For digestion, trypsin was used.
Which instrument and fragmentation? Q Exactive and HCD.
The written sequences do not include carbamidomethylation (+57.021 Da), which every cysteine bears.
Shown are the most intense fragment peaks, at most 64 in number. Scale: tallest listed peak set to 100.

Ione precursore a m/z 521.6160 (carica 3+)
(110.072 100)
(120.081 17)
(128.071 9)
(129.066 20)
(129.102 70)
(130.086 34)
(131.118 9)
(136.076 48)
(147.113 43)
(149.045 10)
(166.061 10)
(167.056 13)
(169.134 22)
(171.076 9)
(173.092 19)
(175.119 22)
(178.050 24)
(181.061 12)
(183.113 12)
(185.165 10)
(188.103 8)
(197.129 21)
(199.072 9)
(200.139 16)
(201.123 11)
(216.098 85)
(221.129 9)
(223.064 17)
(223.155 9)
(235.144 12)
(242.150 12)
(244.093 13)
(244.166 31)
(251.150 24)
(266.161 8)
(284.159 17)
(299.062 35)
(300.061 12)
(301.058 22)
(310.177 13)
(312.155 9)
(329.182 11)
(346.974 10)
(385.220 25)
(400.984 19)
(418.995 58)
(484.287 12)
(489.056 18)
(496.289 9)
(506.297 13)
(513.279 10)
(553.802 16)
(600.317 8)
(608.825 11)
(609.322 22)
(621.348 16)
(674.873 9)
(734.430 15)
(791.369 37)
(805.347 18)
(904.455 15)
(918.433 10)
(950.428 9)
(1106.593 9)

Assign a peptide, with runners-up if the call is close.
TNIQDGSILHVTHK
Probability: 99%

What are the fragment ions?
[(110.072, "Imm-H"), (129.102, "y1-H2O"), (130.086, "y1-NH3"), (147.113, "y1"), (188.103, "a2"), (199.072, "b2-NH3"), (216.098, "b2"), (266.161, "y2-H2O"), (312.155, "b3-NH3"), (329.182, "b3"), (385.220, "y3"), (484.287, "y4"), (496.289, "y9++"), (553.802, "y10++"), (608.825, "y11-H2O++"), (609.322, "y11-NH3++"), (621.348, "y5"), (734.430, "y6"), (1106.593, "y10")]

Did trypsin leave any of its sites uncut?
None were missed.

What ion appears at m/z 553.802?
The ion at m/z 553.802 is y10++, corresponding to the last 10 residues (DGSILHVTHK), charge 2+.

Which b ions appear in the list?
b2 and b3.